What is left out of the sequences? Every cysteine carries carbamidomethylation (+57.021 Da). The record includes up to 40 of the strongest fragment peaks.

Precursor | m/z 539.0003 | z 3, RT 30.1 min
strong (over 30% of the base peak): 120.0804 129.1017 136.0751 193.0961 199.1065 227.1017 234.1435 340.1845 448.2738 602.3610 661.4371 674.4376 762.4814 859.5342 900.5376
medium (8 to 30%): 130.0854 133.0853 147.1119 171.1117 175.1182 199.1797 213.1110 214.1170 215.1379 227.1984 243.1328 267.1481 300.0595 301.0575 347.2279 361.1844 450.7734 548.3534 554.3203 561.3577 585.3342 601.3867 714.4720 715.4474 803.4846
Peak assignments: y1 147.1119, y2 234.1435, y3 347.2279, y4 448.2738, y5 561.3577, y6 674.4376, y7 803.4846, y8 900.5376, y8(2+) 450.7734, b5 602.3610, b6 715.4474, y1-H2O 129.1017, y1-NH3 130.0854, b5-NH3 585.3342, int. LPE 340.1845, int. VNF 361.1844, imm F 120.0804
Top candidate: LKVNFLPEIITLSK, 99%
Mods: none | Monoisotopic mass: 1613.9756 Da | Cleavages seen: 9 of 13 | Precursor neutral mass: 1613.979 Da | Residues whose order the peaks leave open: L1-F5

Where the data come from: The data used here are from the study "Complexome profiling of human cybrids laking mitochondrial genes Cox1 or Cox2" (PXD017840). Species: Homo sapiens. Sample conditions: run type: fraction series; strain: 143B osteosarcoma-derived cybrid; genotype: lacking mitochondrial MT-CO2 (Cox2); extract: blue-native gel slice, in-gel tryptic digest; fraction: 36. Digested with trypsin. Fragmentation: HCD; instrument: Q Exactive.